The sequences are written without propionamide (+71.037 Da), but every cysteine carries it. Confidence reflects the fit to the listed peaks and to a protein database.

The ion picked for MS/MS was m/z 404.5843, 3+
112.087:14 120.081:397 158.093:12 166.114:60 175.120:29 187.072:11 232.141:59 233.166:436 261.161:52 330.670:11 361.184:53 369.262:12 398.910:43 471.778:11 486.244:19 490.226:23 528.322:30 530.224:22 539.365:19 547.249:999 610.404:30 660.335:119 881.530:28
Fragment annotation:
* 175.120 = y1
* 166.114 = y2²⁺
* 471.778 = y9²⁺
* 528.322 = y10²⁺
* 369.262 = b3
* 539.365 = b5
* 610.404 = b6
* 881.530 = b9
* 158.093 = y1-NH3
* 486.244 = y4-NH3
* 233.166 = b4-NH3²⁺
* 398.910 = precursor-NH3³⁺
* 112.087 = immonium R-NH3
Rank 1: RIVIGAVGDRR
Conf.: high, 99%
Alternative assignments: -
Elemental formula: C51H94N20O14; Share of listed intensity explained: 30%; Cleavages seen: 7 of 10; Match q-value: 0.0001; Observed mass: 1210.731 Da; Residues whose order the peaks leave open: I4-G5, V7-D9

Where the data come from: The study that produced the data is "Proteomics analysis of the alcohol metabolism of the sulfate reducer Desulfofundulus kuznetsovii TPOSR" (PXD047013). Species of origin: Desulfofundulus sp. TPOSR. Conditions of this sample: strain: TPOSR (DSM 110707); genome: GCF_011393055.1; material: cells; treatment: lactate (20 mM) as electron donor; time: mid-exponential phase. The digesting enzyme was trypsin. Peptides were fragmented with HCD and the spectra were recorded on Orbitrap Exploris 480.